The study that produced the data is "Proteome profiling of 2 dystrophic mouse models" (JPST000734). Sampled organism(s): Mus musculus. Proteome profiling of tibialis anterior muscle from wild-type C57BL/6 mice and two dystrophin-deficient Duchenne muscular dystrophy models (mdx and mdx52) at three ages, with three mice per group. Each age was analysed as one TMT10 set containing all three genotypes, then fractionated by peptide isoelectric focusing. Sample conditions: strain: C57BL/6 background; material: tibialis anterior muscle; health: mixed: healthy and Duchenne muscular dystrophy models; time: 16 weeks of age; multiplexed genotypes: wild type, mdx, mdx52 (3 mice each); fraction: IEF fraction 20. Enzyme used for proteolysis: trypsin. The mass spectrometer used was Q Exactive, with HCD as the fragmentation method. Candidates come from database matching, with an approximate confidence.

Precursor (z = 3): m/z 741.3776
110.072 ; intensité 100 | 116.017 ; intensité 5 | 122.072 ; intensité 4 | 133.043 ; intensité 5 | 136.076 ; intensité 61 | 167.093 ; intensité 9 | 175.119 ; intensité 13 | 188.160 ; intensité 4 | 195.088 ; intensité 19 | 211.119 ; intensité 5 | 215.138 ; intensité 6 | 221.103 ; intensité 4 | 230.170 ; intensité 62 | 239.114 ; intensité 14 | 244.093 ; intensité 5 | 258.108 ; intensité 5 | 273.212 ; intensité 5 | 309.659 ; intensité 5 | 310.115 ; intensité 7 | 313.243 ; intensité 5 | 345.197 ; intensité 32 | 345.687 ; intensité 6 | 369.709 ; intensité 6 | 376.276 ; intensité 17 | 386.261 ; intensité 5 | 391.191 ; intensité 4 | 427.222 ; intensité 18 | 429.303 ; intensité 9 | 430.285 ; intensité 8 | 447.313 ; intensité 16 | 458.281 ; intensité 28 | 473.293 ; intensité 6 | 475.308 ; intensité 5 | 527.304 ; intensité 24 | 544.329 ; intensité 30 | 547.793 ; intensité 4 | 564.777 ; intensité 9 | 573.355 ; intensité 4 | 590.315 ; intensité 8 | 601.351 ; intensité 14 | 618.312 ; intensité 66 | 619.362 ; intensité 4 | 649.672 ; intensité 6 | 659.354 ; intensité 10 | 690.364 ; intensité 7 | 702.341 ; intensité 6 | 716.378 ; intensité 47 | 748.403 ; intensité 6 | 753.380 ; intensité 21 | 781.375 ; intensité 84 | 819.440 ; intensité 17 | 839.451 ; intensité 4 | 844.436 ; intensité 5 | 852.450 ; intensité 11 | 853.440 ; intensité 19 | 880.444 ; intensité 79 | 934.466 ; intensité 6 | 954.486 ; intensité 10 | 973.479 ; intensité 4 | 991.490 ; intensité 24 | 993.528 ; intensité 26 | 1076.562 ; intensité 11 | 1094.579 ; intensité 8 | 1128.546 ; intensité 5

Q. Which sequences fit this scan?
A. [TMT6plex]-N[Deamidated]IC[Carbamidomethyl]YVITHGDAK[TMT6plex]DQE
Reliability: 99%

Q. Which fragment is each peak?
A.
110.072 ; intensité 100 [H immonium] | 116.017 ; intensité 5 [n/a] | 122.072 ; intensité 4 [n/a] | 133.043 ; intensité 5 [C(cam) immonium] | 136.076 ; intensité 61 [Y immonium] | 167.093 ; intensité 9 [int. HG-28] | 175.119 ; intensité 13 [n/a] | 188.160 ; intensité 4 [n/a] | 195.088 ; intensité 19 [int. HG] | 211.119 ; intensité 5 [int. TH-28] | 215.138 ; intensité 6 [int. IT] | 221.103 ; intensité 4 [int. TH-18] | 230.170 ; intensité 62 [tag ion] | 239.114 ; intensité 14 [int. TH] | 244.093 ; intensité 5 [int. DQ] | 258.108 ; intensité 5 [y2-18] | 273.212 ; intensité 5 [n/a] | 309.659 ; intensité 5 [n/a] | 310.115 ; intensité 7 [int. HGD] | 313.243 ; intensité 5 [n/a] | 345.197 ; intensité 32 [b1] | 345.687 ; intensité 6 [n/a] | 369.709 ; intensité 6 [n/a] | 376.276 ; intensité 17 [n/a] | 386.261 ; intensité 5 [n/a] | 391.191 ; intensité 4 [n/a] | 427.222 ; intensité 18 [n/a] | 429.303 ; intensité 9 [int. AK[TMT6plex]] | 430.285 ; intensité 8 [a2] | 447.313 ; intensité 16 [n/a] | 458.281 ; intensité 28 [b2] | 473.293 ; intensité 6 [int. K[TMT6plex]D] | 475.308 ; intensité 5 [n/a] | 527.304 ; intensité 24 [n/a] | 544.329 ; intensité 30 [int. DAK[TMT6plex]] | 547.793 ; intensité 4 [n/a] | 564.777 ; intensité 9 [y8(2+)] | 573.355 ; intensité 4 [n/a] | 590.315 ; intensité 8 [a3] | 601.351 ; intensité 14 [int. K[TMT6plex]DQ] | 618.312 ; intensité 66 [b3] | 619.362 ; intensité 4 [n/a] | 649.672 ; intensité 6 [n/a] | 659.354 ; intensité 10 [int. DAK[TMT6plex]D] | 690.364 ; intensité 7 [n/a] | 702.341 ; intensité 6 [b10(2+)] | 716.378 ; intensité 47 [n/a] | 748.403 ; intensité 6 [y4] | 753.380 ; intensité 21 [a4] | 781.375 ; intensité 84 [b4] | 819.440 ; intensité 17 [y5] | 839.451 ; intensité 4 [n/a] | 844.436 ; intensité 5 [n/a] | 852.450 ; intensité 11 [a5] | 853.440 ; intensité 19 [n/a] | 880.444 ; intensité 79 [b5] | 934.466 ; intensité 6 [y6] | 954.486 ; intensité 10 [n/a] | 973.479 ; intensité 4 [y7-18] | 991.490 ; intensité 24 [y7] | 993.528 ; intensité 26 [b6] | 1076.562 ; intensité 11 [b7-18] | 1094.579 ; intensité 8 [b7] | 1128.546 ; intensité 5 [y8]